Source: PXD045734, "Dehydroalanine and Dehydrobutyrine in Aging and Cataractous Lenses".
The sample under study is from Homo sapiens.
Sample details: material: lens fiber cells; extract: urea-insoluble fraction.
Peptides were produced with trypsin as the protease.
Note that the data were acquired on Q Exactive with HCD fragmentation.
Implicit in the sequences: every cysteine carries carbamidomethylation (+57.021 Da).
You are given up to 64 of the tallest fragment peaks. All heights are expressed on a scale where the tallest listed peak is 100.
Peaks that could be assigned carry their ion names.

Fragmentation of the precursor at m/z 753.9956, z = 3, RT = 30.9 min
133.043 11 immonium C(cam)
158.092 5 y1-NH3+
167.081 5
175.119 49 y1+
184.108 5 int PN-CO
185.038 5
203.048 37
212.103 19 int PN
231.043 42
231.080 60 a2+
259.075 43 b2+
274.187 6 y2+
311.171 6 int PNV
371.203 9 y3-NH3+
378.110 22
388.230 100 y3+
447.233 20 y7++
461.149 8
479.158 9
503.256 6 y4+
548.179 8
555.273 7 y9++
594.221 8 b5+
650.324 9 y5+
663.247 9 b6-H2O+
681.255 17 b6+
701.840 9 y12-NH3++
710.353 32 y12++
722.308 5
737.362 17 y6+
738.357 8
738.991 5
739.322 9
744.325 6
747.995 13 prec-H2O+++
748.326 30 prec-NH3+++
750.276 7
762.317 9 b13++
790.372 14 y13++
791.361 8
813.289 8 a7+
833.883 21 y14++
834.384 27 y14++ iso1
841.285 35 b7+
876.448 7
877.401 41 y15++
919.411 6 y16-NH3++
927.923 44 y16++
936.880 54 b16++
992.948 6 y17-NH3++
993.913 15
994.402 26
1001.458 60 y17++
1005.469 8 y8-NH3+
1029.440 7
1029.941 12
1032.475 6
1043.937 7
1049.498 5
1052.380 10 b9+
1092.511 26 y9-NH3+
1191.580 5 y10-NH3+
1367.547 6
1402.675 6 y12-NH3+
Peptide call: M[Oxidation]E[Dehydrated]FTSSCPNVSERSFDNVR - good, 90%
Mods: oxidation on M1 and dehydration on E2 | Explained intensity: 76% | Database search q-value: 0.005 | Source protein: Beta-crystallin A3 (CRYBA1, P05813) | Position in protein: 46-64 | Organism: Homo sapiens | Precursor neutral mass: 2258.965 Da | Stretches of unproven order: M1-E2, P8-N9, S11-E12